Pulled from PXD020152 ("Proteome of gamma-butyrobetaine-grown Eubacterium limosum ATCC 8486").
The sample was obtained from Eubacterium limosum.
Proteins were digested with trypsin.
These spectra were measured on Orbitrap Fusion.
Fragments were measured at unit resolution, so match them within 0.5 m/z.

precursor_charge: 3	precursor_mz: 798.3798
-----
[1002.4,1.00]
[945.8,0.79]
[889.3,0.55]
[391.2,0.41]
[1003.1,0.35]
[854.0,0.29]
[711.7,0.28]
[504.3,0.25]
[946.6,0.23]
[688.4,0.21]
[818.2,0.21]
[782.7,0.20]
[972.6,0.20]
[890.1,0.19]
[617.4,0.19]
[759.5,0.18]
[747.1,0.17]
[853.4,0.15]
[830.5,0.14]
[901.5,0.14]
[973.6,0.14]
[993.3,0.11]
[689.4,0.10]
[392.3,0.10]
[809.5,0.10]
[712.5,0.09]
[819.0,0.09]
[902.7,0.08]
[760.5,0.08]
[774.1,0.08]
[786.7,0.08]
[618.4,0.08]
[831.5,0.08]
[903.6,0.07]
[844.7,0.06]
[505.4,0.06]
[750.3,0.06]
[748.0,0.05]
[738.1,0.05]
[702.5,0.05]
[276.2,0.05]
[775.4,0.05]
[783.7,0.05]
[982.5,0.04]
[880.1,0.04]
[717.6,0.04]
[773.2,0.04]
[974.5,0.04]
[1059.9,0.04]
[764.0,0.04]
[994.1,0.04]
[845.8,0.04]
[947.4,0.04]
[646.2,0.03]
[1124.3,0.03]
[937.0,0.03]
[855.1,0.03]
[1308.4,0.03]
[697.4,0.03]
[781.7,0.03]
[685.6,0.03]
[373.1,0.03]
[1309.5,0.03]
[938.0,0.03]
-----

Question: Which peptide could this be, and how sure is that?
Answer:
1) EDWGTGENAFSNIAAAAALLDEK (firm, 99%)

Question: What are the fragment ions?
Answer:
* 276.2 = y2
* 391.2 = y3
* 504.3 = y4
* 617.4 = y5
* 688.4 = y6
* 759.5 = y7
* 830.5 = y8
* 901.5 = y9
* 972.6 = y10
* 717.6 = y14^2+
* 775.4 = b7
* 1308.4 = b12
* 711.7 = b13^2+
* 747.1 = b14^2+
* 782.7 = b15^2+
* 818.2 = b16^2+
* 853.4 = b17^2+
* 945.8 = b19^2+
* 1002.4 = b20^2+
* 702.5 = b13-H2O^2+
* 880.1 = b18-H2O^2+
* 993.3 = b20-H2O^2+
* 889.3 = b18^2+ or b8
* 392.3 = y3 13C
* 505.4 = y4 13C
* 618.4 = y5 13C
* 689.4 = y6 13C
* 760.5 = y7 13C
* 831.5 = y8 13C
* 902.7 = y9 13C
* 973.6 = y10 13C
* 1309.5 = b12 13C